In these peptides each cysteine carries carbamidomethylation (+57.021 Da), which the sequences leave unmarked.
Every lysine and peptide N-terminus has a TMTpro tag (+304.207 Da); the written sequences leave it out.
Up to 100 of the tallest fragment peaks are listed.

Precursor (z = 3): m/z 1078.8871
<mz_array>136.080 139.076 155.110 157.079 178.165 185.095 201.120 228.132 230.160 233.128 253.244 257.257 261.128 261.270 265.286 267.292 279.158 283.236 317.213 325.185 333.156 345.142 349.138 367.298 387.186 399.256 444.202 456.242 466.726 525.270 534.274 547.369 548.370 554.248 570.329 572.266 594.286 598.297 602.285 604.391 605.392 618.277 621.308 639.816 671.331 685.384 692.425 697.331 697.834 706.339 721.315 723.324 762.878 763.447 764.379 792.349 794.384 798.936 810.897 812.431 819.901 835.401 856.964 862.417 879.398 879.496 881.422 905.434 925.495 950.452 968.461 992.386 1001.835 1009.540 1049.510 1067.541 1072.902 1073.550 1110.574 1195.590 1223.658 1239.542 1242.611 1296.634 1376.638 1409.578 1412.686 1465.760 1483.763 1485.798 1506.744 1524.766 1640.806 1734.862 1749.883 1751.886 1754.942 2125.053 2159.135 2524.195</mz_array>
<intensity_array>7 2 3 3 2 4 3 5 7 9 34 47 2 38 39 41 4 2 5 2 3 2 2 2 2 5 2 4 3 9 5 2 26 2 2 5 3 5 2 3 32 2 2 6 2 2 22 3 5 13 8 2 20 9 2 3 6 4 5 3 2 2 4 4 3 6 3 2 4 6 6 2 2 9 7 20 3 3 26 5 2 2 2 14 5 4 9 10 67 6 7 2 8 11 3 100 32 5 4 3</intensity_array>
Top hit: CELSSSVQTDINLPYLTMDASGPK
Est. probability: 0.99
Next best: none
PTMs: only the fixed ones
Molecular formula: C127[13C]14H230N30[15N]4O47S2
Monoisotopic mass: 3233.6445 Da
Mass error: -1.6 ppm
Order not shown by the fragments: C1-E2, L3-S5, D10-I11, P14-Y15, M18-A20, P23-K24
Peak assignments: 1751.886 -> b13, 1483.763 -> y11, 605.392 -> y3, 1110.574 -> y8, 548.370 -> y2, 692.425 -> y4, 1067.541 -> b7, 1296.634 -> b9, 1734.862 -> b13-NH3, 1465.760 -> y11-H2O, 1009.540 -> y7, 721.315 -> internal-PYLTMD, 1506.744 -> b11-H2O, 1049.510 -> b7-H2O, 968.461 -> b6, 950.452 -> b6-H2O, 1195.590 -> b8, 228.132 -> internal-VQ, 2125.053 -> b16, 798.936 -> y12++, 456.242 -> internal-DINL, 881.422 -> b5, 1072.902 -> precursor-H2O+++, 594.286 -> b2, 1524.766 -> b11, 345.142 -> internal-QTD, 325.185 -> internal-NLP, 1223.658 -> y9

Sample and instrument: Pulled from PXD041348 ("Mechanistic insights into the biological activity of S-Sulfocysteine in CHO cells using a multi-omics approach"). Sampled organism(s): Cricetulus griseus. Proteolysis: trypsin. Spectra were acquired on timsTOF Pro.